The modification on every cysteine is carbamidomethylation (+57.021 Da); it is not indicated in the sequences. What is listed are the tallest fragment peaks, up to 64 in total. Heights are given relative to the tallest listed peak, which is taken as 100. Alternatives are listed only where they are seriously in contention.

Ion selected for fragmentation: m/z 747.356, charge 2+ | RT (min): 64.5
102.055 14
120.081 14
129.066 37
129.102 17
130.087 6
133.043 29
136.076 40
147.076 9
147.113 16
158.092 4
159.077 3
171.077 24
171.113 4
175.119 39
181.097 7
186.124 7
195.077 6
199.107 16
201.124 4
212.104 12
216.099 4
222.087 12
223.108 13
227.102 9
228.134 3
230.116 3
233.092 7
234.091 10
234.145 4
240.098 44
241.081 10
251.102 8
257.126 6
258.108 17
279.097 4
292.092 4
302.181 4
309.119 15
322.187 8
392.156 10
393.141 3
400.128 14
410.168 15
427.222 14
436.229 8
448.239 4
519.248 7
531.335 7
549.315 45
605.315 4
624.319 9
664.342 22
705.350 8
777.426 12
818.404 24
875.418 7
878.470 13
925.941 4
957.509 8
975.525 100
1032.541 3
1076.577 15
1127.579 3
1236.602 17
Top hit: EQCTPTLDINFR
Probability correct: 0.99
Close rivals: nothing close
Modified residues: only the fixed ones
Molecular formula: C63H100N18O22S
Monoisotopic mass: 1492.6980 Da
Matched intensity: 55%
Protein: Carbonyl reductase (PTTT1_LOCUS46517, A0A8J9X7L1)
Position in protein: 111-122
Species: Phaeodactylum tricornutum
Measured neutral mass: 1492.697 Da
Order not fixed by the main ion series: E1-Q2
Peaks accounted for: 102.055 [a1], 120.081 [imm(F)], 133.043 [imm(C(cam))], 158.092 [y1-NH3], 171.113 [internal TP-CO], 175.119 [y1], 181.097 [internal TP-H2O], 199.107 [internal TP], 228.134 [internal IN], 230.116 [a2], 240.098 [b2-H2O], 241.081 [b2-NH3], 258.108 [b2], 322.187 [y2], 400.128 [b3-H2O], 427.222 [internal PTLD], 436.229 [y3], 549.315 [y4], 664.342 [y5], 777.426 [y6], 878.470 [y7], 957.509 [y8-H2O], 975.525 [y8], 1076.577 [y9], 1236.602 [y10]

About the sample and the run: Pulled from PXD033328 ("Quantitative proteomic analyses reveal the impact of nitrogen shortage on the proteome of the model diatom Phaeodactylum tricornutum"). This one is from Phaeodactylum tricornutum. Conditions of this sample: strain: Pt1 CCMP2561; material: cells; time: 7 days. Peptides were generated by digestion with trypsin. Spectra were acquired by HCD fragmentation; the instrument was Q Exactive HF.